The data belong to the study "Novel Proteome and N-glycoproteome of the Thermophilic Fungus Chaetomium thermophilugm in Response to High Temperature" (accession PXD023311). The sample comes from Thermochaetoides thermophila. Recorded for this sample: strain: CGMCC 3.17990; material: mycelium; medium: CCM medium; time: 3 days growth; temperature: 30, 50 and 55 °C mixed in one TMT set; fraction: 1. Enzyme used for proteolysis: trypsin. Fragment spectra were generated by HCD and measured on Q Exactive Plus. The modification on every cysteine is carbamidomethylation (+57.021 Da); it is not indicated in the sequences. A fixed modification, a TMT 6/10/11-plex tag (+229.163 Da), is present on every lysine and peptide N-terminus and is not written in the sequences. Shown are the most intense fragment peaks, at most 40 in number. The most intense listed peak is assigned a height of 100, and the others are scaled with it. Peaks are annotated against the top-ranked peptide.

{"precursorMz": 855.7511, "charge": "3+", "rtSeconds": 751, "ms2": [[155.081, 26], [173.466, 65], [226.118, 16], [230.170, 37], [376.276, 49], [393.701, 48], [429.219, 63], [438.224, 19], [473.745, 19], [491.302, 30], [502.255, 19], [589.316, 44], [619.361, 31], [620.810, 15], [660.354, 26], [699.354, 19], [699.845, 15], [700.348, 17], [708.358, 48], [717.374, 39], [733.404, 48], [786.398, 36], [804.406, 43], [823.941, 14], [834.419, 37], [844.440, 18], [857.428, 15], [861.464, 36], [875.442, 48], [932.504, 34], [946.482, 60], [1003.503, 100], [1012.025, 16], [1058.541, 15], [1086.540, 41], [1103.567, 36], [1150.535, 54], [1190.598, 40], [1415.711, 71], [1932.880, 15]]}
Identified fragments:
ion	m/z
y1	376.276
y2	491.302
y3	619.361
y4	733.404
y5	861.464
y6	932.504
y8	1103.567
y9	1190.598
y12	1415.711
y12^2+	708.358
b5	589.316
b6	660.354
b7	717.374
b8	804.406
b9	875.442
b10	946.482
b11	1003.503
b12	1150.535
y5-NH3	844.440
y8-NH3	1086.540
y12-NH3^2+	699.845
b8-H2O	786.398
b9-H2O	857.428
p-CH4SO^3+	834.419
int. PG	155.081
int. PGA	226.118
intact tag	230.170
y12-NH3^2+ isotope	700.348
Leading candidate: GGSSAAGSAAGM[Oxidation]PGASGNAQNQDK
Certainty: confident, 99%
Not ruled out: none found
Modified residues: oxidation on M12
Formula: C96[13C]8H171N31[15N]2O40S
Error: +0.9 ppm
Intensity explained: 77%
Backbone bonds with an ion: 16 of 23
Order not shown by the fragments: G1-A5, P13-A15, G17-N18